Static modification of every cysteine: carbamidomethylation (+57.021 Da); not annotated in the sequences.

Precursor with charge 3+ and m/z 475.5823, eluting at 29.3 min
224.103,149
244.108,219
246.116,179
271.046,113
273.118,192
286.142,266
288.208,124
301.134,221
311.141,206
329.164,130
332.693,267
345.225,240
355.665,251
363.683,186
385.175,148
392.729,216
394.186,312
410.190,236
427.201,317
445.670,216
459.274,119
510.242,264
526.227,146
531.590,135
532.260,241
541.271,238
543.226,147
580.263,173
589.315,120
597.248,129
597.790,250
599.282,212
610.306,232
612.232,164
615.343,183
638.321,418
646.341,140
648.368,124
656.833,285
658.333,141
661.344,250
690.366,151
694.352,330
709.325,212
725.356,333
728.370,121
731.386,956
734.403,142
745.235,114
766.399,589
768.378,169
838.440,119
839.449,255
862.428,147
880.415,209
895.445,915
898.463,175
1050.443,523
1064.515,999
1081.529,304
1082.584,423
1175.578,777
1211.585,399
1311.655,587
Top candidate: ITEWGLSYDGRK
Match confidence: strong, 90%
Modifications: none
Formula: C64H97N17O20
Monoisotopic mass: 1423.7096 Da
Intensity explained: 15%
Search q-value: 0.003
Protein's organism: Flavobacterium johnsoniae
Neutral mass: 1423.725 Da
Order not shown by the fragments: I1-E3, W4-G5, Y8-K12
Peak identities: y9-NH3 1064.52; y5 638.32; y6 725.36; y9 1081.53; y9-H2O 2+ 532.26; y9 2+ 541.27; y7 838.44

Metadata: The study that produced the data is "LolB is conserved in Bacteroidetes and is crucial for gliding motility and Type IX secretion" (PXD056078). This sample is of Flavobacterium johnsoniae origin. The peptides come from proteins digested with trypsin. Acquisition instrument: timsTOF Pro.